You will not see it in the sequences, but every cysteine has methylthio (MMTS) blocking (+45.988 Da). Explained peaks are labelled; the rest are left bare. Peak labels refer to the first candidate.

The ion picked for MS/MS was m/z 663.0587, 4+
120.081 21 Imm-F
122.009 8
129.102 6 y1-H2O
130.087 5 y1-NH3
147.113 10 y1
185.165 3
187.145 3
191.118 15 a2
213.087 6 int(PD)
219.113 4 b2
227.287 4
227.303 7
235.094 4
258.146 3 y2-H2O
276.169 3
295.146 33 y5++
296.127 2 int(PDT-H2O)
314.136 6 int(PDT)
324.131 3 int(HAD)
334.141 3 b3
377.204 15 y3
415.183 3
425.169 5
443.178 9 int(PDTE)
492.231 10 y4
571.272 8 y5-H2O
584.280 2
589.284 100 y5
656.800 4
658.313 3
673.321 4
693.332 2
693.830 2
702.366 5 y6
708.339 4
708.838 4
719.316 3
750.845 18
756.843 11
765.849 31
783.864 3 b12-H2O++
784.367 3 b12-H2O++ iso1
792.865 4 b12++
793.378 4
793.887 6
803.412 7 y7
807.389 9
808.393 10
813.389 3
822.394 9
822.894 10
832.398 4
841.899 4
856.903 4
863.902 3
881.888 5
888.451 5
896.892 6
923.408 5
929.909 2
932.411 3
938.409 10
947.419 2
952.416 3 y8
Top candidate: AFDEK[+162.0528]LFTFHADICTLPDTEK
Match confidence: likely, 75%
Measured neutral mass: 2648.206 Da

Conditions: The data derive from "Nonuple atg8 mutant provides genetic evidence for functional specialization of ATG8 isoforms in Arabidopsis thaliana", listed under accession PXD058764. Origin (species): Arabidopsis thaliana. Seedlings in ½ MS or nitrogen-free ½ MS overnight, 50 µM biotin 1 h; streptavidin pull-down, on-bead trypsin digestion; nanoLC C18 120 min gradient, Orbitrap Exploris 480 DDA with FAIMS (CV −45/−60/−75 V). Recorded for this sample: strain: Col-0; material: seedlings, 7-day-old; extract: streptavidin pull-down of biotinylated proteins, on-bead trypsin digest. The digestion used trypsin. Spectra from Orbitrap Exploris 480, fragmentation method HCD.